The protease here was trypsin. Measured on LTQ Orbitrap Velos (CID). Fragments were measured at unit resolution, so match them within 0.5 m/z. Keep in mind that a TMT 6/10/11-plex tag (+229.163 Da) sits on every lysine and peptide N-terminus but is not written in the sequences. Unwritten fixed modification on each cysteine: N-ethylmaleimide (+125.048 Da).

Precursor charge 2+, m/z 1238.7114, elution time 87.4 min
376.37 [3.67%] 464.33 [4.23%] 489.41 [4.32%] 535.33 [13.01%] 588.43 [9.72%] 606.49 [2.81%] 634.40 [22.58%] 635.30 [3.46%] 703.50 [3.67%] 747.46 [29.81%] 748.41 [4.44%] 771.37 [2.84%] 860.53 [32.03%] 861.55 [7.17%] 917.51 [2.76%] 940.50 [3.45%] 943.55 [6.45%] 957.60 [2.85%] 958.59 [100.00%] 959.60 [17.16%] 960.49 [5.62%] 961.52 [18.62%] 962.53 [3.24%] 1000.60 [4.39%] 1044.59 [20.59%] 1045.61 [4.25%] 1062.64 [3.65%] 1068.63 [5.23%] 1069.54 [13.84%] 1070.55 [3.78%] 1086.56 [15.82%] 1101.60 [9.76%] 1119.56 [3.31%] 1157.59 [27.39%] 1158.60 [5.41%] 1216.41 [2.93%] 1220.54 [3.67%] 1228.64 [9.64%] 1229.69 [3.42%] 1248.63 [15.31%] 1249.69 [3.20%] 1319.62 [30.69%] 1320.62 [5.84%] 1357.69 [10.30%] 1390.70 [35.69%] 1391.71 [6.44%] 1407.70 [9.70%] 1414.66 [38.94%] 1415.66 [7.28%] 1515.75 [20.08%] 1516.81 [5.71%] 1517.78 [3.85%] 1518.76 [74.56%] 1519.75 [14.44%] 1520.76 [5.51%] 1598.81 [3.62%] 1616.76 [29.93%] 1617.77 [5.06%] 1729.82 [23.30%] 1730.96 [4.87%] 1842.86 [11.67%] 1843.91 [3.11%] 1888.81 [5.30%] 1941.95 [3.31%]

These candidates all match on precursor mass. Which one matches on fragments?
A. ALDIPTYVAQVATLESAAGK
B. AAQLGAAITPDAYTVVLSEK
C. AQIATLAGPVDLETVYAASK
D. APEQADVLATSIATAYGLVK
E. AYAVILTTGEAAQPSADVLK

Choice E, AYAVILTTGEAAQPSADVLK.

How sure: 99%
Fragment matches: y1 376.37; y2 489.41; y3 588.43; y4 703.50; y7 958.59; y8 1086.56; y9 1157.59; y10 1228.64; y11 1357.69; y12 1414.66; y13 1515.75; y14 1616.76; y15 1729.82; y16 1842.86; y17 1941.95; b2 464.33; b3 535.33; b4 634.40; b5 747.46; b6 860.53; b7 961.52; b8 1062.64; b9 1119.56; b10 1248.63; b11 1319.62; b12 1390.70; b13 1518.76; b17 1888.81; y7-H2O 940.50; y8-H2O 1068.63; y8-NH3 1069.54; b7-H2O 943.55; b8-H2O 1044.59; b9-H2O 1101.60; a10 1220.54; b4 13C 635.30; b5 13C 748.41; y7 13C 959.60; b7 13C 962.53; b8-H2O 13C 1045.61; y8-NH3 13C 1070.55; y9 13C 1158.60; b10 13C 1249.69; b11 13C 1320.62; b12 13C 1391.71; y12 13C 1415.66; y13 13C 1516.81; b13 13C 1519.75; y14 13C 1617.77; y15 13C 1730.96; y16 13C 1843.91